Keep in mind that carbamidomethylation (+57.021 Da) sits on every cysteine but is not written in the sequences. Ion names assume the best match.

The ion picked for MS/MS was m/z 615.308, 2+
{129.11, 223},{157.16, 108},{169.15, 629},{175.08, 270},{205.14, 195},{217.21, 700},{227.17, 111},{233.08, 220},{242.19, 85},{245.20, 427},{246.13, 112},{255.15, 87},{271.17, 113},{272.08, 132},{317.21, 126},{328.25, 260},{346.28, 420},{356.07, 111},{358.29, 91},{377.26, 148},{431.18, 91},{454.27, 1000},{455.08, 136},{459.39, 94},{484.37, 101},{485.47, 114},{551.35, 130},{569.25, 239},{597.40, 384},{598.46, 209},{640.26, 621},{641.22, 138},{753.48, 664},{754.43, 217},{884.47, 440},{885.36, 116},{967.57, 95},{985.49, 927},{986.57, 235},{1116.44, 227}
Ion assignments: 157.16 = y1-H2O, 175.08 = y1, 217.21 = a2, 227.17 = b2-H2O, 245.20 = b2, 317.21 = y3, 328.25 = b3-H2O, 346.28 = b3, 377.26 = y7++, 454.27 = y4, 455.08 = y4 13C, 459.39 = b4-H2O, 551.35 = y5-H2O, 569.25 = y5, 640.26 = y6, 641.22 = y6 13C, 753.48 = y7, 754.43 = y7 13C, 884.47 = y8, 885.36 = y8 13C, 967.57 = y9-H2O, 985.49 = y9, 986.57 = y9 13C, 1116.44 = y10
Best candidate: IMTMLADHAAR (99%)
PTMs: none | Matched intensity: 73% | Bond coverage: 9 of 10 | Precursor neutral mass: 1228.601 Da | Termini: one end was not made by the enzyme | Order not shown by the fragments: none

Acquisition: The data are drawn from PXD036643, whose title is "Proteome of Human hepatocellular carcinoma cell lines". Organism of origin: Homo sapiens. Conditions of this sample: run type: fraction series; strain: HCCLM3; material: cultured cells; health: hepatocellular carcinoma; medium: DMEM with 10% fetal bovine serum; extract: whole-cell lysate tryptic peptides, high-pH reversed-phase fractionated; fraction: 5. The digesting enzyme was trypsin. Measured on Q Exactive HF (HCD). Low-resolution MS/MS; allow 0.5 m/z on fragment masses.